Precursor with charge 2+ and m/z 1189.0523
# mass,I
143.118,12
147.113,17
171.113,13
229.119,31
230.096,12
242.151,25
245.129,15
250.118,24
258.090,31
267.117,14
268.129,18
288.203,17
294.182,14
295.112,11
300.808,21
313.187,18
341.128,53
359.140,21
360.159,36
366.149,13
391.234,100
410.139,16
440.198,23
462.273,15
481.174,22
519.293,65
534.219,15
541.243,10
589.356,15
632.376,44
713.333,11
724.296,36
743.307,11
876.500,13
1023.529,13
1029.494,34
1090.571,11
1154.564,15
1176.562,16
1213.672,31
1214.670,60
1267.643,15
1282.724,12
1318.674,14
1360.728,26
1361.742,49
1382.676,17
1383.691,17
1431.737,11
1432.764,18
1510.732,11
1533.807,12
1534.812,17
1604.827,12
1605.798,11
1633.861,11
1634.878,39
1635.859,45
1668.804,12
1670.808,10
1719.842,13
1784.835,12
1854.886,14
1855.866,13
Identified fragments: y1 +K = 147.11, y2 +F = 294.18, y3 +P = 391.23, y4 +A = 462.27, y5 +G = 519.29, y6 +I = 632.38, y8 +MI = 876.50, y9 +M[Oxidation] = 1023.53, y10 +M = 1154.56, y11 +L = 1267.64, y12 +D = 1382.68, y13 +Q = 1510.73, y15 +GT = 1668.80, y17 +AD = 1854.89, b2 +ID = 229.12, b3 +M = 360.16, y15-CH4SO = 1604.83, y16-CH4SO = 1719.84, internal IGA = 242.15, internal MYA = 366.15, internal DMY = 410.14, internal DMYA = 481.17, y12 M+1 = 1383.69
Match: IDMYADGTQDLMM[Oxidation]MIIGAPFK
Chance of being right: 90%
Runners-up: IDMYADGTQDLMMM[Oxidation]IIGAPFK (prob. 5%)
Modifications: oxidation on M13
Calculated mass: 2376.0874 Da
Precursor error: +1.1 ppm
Cleavages seen: 16 of 20
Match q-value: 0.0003
Neutral mass: 2376.090 Da
Order not shown by the fragments: I1-D2, A5-D6, G7-T8, M14-I15

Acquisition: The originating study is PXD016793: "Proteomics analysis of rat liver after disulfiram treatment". The analysed material came from Rattus norvegicus. Sample conditions: strain: Sprague-Dawley; material: liver; treatment: none (standard diet alone); dose: 0 mg/kg body weight; medium: standard diet; time: 12 weeks. Digested with trypsin. Instrument and fragmentation method: Q Exactive, HCD.